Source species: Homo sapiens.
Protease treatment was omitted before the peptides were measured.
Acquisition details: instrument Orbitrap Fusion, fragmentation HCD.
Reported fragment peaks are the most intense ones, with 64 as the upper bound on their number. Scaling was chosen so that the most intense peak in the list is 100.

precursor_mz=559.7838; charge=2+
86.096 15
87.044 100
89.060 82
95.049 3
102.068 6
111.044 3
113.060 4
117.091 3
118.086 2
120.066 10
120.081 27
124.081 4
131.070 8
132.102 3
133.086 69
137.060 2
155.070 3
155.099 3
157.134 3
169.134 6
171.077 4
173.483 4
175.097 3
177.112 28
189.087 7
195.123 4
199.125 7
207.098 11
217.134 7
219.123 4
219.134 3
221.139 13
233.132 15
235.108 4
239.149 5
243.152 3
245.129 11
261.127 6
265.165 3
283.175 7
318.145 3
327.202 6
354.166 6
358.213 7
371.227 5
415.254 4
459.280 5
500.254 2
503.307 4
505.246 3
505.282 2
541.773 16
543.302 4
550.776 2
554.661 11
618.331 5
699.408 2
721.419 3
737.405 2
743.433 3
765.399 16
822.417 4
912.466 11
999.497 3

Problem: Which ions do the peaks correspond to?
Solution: 120.066 [y1 +T]; 207.098 [y2 +S]; 354.166 [y3 +F]; 261.127 [b2 +M(ox)L]; 505.246 [b4 +PF]; 618.331 [b5 +L]; 765.399 [b6 +F]; 912.466 [b7 +F]; 999.497 [b8 +S]; 189.087 [y2-H2O]; 233.132 [a2]; 737.405 [a6]; 550.776 [p-H2O²⁺]; 358.213 [int LPF]; 505.282 [int PFLF]; 86.096 [imm(L/I)]; 120.081 [imm(F)]

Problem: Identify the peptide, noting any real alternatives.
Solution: M(ox)LPFLFFST
Confidence: 99%
Competing matches: -